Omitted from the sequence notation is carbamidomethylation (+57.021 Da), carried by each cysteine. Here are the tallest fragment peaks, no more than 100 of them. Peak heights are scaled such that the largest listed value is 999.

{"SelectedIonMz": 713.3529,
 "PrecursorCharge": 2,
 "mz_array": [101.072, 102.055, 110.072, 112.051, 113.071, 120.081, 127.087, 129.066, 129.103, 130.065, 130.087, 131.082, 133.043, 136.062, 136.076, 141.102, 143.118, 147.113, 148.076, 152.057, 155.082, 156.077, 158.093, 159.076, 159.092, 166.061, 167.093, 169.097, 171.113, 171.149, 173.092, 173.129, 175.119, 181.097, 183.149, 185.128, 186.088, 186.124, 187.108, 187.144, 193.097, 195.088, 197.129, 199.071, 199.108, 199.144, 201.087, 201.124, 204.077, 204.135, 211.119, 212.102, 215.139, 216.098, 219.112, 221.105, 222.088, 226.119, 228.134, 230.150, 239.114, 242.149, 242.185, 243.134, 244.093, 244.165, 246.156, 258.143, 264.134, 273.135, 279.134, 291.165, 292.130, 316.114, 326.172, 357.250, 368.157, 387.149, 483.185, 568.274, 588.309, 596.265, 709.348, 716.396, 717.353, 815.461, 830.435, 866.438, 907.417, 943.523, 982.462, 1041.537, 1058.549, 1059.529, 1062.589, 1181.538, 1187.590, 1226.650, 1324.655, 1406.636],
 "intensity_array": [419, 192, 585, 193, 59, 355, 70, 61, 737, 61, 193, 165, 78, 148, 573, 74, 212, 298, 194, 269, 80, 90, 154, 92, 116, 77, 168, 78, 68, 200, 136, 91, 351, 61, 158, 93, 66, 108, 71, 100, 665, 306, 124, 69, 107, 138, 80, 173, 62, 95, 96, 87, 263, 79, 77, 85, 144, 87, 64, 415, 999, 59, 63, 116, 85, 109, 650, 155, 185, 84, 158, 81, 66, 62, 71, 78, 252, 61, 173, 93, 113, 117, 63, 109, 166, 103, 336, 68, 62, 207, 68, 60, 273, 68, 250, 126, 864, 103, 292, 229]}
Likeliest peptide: THEDILENLDAR
Reliability: 0.99
Modified residues: none
Formula: C59H96N18O23
Calculated mass: 1424.6896 Da
Explained intensity: 34%
Bond coverage: 9 of 11
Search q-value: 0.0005
Precursor neutral mass: 1424.691 Da
Order taken from the database: N8-D10
Identified fragments: b2 239.114, y10 1187.590, y2 246.156, imm(H) 110.072, y1 175.119, y7 830.435, y11 1324.655, y9 1058.549, b3 368.157, y8 943.523, imm(E) 102.055, b4 483.185, y6 717.353, y1-NH3 158.093, b5 596.265, y5 588.309, a2 211.119, a5 568.274, b2-H2O 221.105, b6 709.348

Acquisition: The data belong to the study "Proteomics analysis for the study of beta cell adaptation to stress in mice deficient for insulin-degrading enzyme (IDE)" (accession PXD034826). Organism(s): Mus musculus. Sample conditions: strain: NOD; material: pancreatic islets. enzyme=trypsin. The instrument was timsTOF. Note that fragments of known charge are reported as if singly charged.